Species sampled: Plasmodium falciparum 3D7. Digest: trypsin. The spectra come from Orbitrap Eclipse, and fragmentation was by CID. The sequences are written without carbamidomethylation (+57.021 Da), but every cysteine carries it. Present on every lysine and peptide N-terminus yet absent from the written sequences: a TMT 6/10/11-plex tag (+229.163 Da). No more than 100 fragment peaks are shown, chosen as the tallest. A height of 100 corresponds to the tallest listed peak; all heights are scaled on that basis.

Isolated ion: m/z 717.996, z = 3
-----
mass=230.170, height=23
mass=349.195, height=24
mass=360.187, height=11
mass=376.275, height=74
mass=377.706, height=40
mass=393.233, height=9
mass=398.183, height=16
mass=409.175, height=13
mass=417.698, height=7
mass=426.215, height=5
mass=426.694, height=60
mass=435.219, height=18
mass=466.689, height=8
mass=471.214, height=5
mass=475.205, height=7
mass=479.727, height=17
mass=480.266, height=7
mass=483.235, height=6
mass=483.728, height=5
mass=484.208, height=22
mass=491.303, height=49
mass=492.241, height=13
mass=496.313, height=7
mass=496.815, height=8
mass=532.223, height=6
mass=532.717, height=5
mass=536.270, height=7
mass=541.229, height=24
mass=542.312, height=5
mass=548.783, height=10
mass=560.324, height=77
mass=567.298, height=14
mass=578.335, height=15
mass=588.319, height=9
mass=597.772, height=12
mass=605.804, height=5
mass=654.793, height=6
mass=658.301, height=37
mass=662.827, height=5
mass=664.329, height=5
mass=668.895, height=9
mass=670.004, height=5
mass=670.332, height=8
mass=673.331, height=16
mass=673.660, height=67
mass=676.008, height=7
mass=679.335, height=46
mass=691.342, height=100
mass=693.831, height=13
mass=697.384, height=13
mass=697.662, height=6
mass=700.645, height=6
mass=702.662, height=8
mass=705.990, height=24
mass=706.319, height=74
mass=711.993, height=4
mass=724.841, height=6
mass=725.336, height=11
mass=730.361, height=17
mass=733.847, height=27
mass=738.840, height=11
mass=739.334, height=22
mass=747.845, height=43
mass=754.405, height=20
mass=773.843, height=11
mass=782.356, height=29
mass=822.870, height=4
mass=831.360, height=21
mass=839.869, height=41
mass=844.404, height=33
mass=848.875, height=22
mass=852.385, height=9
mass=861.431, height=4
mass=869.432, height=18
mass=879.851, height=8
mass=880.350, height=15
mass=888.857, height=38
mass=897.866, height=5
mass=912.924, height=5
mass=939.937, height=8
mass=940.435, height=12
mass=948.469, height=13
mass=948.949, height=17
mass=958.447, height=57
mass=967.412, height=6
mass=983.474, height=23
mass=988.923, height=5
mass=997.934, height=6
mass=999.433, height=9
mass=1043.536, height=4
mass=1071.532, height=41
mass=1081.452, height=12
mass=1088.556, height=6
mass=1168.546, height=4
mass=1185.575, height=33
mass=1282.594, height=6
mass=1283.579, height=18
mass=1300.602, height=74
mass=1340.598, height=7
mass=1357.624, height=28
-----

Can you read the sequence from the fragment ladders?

The precursor's neutral mass is 2150.966 Da, given m/z 717.996 and charge 3+.

y ladder (C-terminus first), start = water + proton (19.018):
y1 376.275: +357.257 = K(+229.16)
y2 491.303: +115.028 = D
y3 658.301: +166.998 = S(+79.97)
y5 852.385: +194.084 = a gap, perhaps G + H
y6 967.412: +115.027 = D
y7 1081.452: +114.040 = N
Last y ion to whole peptide (MH+): 1070.52 = an unresolved gap

b series from the N-terminal end, starting value H+ (1.007):
b1 393.233: +392.226 = Y with the terminal +229.16
b2 480.266: +87.033 = S
b3 567.298: +87.032 = S
b4 730.361: +163.063 = Y
b5 844.404: +114.043 = N
b6 958.447: +114.043 = N
b7 1071.532: +113.085 = L/I
b8 1185.575: +114.043 = N
b9 1300.602: +115.027 = D
b10 1357.624: +57.022 = G

Across the two ladders, b 1357.624 to the complement of y 658.301: 137.06 = H

The matched peptide reads YSSYNNLNDGHS(ph)DK and has a calculated mass of 2150.968 Da. Note that the steps do not separate L from I.

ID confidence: 99%
Fragment annotation:
- 376.275: y1
- 491.303: y2
- 658.301: y3
- 398.183: y4²⁺
- 852.385: y5
- 426.694: y5²⁺
- 967.412: y6
- 484.208: y6²⁺
- 1081.452: y7
- 541.229: y7²⁺
- 597.772: y8²⁺
- 654.793: y9²⁺
- 393.233: b1
- 480.266: b2
- 567.298: b3
- 730.361: b4
- 844.404: b5
- 958.447: b6
- 1071.532: b7
- 1185.575: b8
- 1300.602: b9
- 1357.624: b10
- 747.845: b11²⁺
- 888.857: b13²⁺
- 560.324: y3-H3PO4
- 697.384: y4-H3PO4
- 349.195: y4-H3PO4²⁺
- 754.405: y5-H3PO4
- 377.706: y5-H3PO4²⁺
- 869.432: y6-H3PO4
- 435.219: y6-H3PO4²⁺
- 475.205: y6-H2O²⁺
- 983.474: y7-H3PO4
- 492.241: y7-H3PO4²⁺
- 532.223: y7-H2O²⁺
- 532.717: y7-NH3²⁺
- 548.783: y8-H3PO4²⁺
- 605.804: y9-H3PO4²⁺
- 662.827: y10-H3PO4²⁺
- 940.435: b6-H2O
- 1168.546: b8-NH3
- 1282.594: b9-H2O
- 1283.579: b9-NH3
- 1340.598: b10-NH3
- 738.840: b11-H2O²⁺
- 739.334: b11-NH3²⁺
- 782.356: b12-H3PO4²⁺
- 839.869: b13-H3PO4²⁺
- 879.851: b13-H2O²⁺
- 880.350: b13-NH3²⁺
- 1043.536: a7
- 711.993: parent-H2O³⁺
- 230.170: whole tag